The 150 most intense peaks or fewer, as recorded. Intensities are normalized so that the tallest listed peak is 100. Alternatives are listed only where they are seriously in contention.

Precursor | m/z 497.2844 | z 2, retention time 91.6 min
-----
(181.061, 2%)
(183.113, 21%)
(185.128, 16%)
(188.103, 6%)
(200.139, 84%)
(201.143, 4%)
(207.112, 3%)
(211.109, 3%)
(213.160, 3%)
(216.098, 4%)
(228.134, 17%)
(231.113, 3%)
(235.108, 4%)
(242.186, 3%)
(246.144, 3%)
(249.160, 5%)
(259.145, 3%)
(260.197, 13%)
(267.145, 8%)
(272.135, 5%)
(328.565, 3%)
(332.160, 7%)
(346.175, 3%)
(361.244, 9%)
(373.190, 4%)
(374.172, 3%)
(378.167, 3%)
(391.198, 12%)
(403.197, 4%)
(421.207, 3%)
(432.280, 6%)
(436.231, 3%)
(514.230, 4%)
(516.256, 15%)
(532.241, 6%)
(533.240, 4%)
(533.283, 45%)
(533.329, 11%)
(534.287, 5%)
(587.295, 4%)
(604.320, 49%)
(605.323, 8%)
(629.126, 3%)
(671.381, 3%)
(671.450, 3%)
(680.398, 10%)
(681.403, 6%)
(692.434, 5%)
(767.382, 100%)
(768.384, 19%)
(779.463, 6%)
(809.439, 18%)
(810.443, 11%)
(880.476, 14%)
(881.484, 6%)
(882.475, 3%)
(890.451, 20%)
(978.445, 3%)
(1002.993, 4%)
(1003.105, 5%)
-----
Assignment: LAEFTATIK
Match confidence: 99%
Elemental formula: C46H76N10O14 | Share of listed intensity explained: 19% | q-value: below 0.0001 | Organism: Chlorobaculum tepidum | Precursor neutral mass: 992.554 Da
Explained peaks: 260.197 (y(2)), 361.244 (y(3)), 432.280 (y(4)), 533.329 (y(5)), 680.398 (y(6)), 809.439 (y(7)), 880.476 (y(8)), 185.128 (b(2)), 242.186 (y(2)-H2O), 681.403 (y(6) isotope), 810.443 (y(7) isotope), 881.484 (y(8) isotope)
Likely also present: NLYAPFNR, 2+, precursor 497.76. Ions: 228.134 (b(2)), 391.198 (b(3)), 436.231 (y(3)), 533.283 (y(4)), 604.320 (y(5)), 767.382 (y(6))

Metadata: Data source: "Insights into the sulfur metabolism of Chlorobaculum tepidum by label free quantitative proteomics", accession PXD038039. Species sampled: Chlorobaculum tepidum TLS. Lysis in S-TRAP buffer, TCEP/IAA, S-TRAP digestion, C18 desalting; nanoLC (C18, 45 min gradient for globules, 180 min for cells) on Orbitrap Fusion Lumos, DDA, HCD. Sample details: material: whole cell lysate; time: 40 hours post incubation. Digestion: trypsin. Fragmentation | HCD.